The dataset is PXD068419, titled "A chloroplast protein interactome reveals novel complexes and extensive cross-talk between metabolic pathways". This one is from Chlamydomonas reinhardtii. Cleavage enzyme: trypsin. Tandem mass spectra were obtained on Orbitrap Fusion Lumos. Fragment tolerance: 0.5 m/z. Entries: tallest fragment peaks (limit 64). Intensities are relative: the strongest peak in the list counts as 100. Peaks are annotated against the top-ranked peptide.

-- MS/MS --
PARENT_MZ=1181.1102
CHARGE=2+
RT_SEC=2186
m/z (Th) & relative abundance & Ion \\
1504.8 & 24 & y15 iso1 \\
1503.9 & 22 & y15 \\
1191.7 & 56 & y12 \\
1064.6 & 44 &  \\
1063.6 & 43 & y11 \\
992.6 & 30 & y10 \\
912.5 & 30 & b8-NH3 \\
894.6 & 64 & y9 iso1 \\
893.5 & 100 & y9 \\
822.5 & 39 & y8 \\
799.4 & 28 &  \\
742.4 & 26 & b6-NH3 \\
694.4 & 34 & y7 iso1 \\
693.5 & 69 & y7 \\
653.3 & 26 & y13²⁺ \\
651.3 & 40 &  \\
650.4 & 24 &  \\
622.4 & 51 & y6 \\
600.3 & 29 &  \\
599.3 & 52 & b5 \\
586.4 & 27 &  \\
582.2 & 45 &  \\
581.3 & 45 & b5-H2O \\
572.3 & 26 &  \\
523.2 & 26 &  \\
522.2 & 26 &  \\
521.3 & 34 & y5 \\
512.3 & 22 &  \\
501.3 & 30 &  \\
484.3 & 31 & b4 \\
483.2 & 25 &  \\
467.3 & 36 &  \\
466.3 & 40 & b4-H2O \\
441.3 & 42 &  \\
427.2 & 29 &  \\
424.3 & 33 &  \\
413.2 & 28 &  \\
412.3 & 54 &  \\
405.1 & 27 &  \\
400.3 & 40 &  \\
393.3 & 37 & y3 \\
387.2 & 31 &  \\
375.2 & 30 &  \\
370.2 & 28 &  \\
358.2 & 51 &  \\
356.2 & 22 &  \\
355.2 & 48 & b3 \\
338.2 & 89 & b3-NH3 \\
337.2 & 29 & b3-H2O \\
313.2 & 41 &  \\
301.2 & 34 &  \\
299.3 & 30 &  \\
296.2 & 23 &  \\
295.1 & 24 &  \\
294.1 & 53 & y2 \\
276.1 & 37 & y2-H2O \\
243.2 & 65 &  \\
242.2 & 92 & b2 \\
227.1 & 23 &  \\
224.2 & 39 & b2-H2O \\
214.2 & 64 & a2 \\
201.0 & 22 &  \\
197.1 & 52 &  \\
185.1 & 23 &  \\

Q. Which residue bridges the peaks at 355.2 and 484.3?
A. A residue mass of 129.0, that of glutamate (E), matches the observed gap of 129.1.

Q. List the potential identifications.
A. QLLEDC[+57.0215]VAQIQAVAEATGAVFK
Assignment confidence: near certain